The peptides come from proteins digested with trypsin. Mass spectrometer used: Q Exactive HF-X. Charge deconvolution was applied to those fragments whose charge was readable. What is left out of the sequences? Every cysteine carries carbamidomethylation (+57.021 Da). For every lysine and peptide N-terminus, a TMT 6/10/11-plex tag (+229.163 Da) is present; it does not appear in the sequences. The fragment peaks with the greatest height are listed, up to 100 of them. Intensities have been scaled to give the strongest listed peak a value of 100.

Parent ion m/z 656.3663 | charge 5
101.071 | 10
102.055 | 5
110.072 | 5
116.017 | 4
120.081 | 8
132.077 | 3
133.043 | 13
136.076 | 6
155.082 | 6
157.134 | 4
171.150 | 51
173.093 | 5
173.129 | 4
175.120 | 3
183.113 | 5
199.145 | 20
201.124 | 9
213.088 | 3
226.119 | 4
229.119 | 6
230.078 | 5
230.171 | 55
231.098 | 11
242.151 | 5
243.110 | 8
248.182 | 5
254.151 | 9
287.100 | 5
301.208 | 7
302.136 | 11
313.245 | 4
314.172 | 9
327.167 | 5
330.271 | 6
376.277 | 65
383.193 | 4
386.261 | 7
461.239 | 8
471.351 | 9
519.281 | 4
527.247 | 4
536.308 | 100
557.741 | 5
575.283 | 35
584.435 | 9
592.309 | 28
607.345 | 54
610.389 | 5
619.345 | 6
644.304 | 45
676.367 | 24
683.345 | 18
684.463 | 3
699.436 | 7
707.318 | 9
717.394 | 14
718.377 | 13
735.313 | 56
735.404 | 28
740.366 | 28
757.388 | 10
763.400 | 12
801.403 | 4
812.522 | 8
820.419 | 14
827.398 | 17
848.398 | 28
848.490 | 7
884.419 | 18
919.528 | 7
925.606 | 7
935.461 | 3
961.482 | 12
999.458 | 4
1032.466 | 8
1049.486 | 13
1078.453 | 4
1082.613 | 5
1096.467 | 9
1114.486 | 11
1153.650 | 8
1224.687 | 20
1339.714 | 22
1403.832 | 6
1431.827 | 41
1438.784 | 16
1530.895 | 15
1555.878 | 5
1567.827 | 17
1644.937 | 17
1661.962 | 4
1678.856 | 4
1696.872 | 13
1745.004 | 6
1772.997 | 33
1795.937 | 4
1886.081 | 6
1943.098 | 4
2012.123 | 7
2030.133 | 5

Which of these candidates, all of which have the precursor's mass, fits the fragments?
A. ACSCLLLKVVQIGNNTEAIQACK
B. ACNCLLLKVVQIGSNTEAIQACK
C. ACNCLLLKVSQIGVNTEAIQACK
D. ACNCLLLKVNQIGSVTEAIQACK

D, that is, ACNCLLLKVNQIGSVTEAIQACK.

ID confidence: 99%
Identified fragments:
376.277 y1
536.308 y2
607.345 y3
735.404 y4
848.490 y5
919.528 y6
301.208 b1
461.239 b2
575.283 b3
735.313 b4
848.398 b5
961.482 b6
1431.827 b8
1530.895 b9
1644.937 b10
1772.997 b11
1886.081 b12
1943.098 b13
2030.133 b14
519.281 y2-NH3
717.394 y4-H2O
718.377 y4-NH3
2012.123 b14-H2O
707.318 a4
1403.832 a8
1745.004 a11
173.129 int. VT-CO
183.113 int. VT-H2O
201.124 int. VT
213.088 int. TE-H2O
231.098 int. TE
242.151 int. QI
243.110 int. NQ
302.136 int. TEA
314.172 int. EAI
471.351 int. LK
584.435 int. LLK
684.463 int. LKVN
699.436 int. KVNQ
101.071 imm(Q)
102.055 imm(E)
133.043 imm(C(cam))
230.171 intact tag